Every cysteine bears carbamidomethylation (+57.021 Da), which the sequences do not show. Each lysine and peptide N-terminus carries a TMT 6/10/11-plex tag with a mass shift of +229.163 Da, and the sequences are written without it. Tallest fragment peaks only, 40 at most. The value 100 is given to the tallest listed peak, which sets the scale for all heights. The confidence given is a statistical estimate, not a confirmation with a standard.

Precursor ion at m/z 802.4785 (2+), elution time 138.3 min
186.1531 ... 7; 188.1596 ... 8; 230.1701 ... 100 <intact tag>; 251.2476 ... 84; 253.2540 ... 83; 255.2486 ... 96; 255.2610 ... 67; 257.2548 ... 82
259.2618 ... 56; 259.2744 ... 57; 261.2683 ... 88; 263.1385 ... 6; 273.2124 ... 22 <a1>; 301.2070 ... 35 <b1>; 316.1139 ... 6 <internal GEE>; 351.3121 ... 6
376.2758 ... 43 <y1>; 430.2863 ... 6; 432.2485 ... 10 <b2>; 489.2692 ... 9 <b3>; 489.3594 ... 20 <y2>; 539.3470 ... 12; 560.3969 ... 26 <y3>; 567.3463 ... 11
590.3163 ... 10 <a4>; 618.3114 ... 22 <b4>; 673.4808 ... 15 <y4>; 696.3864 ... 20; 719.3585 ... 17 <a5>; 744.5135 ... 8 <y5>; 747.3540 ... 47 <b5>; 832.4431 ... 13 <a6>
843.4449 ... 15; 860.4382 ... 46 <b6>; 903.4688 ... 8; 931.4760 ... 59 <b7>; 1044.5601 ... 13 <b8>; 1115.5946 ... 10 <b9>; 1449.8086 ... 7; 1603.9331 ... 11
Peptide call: AMGEELAIAIK (very strong)
PTMs: only the fixed ones; Mass error: +0.2 ppm; Intensity explained: 42%; Bonds covered: 10 of 10; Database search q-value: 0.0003; Protein match: Translation initiation factor 5A (MGAL_10B070807, A0A8B6BUC5); Position in protein: 143-153; Taxon: Mytilus galloprovincialis; Neutral mass: 1602.942 Da

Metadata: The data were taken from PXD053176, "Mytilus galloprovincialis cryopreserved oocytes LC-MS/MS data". The sample was sourced from Mytilus galloprovincialis. Sample details: material: oocytes; multiplexed conditions: seawater control, DMSO 1.5 M, ethylene glycol 1.5 M, each cryoprotectant with flash freezing or monitored slow freezing; fraction: 4. Proteins were digested with trypsin. Mass spectrometer used: LTQ Orbitrap Elite.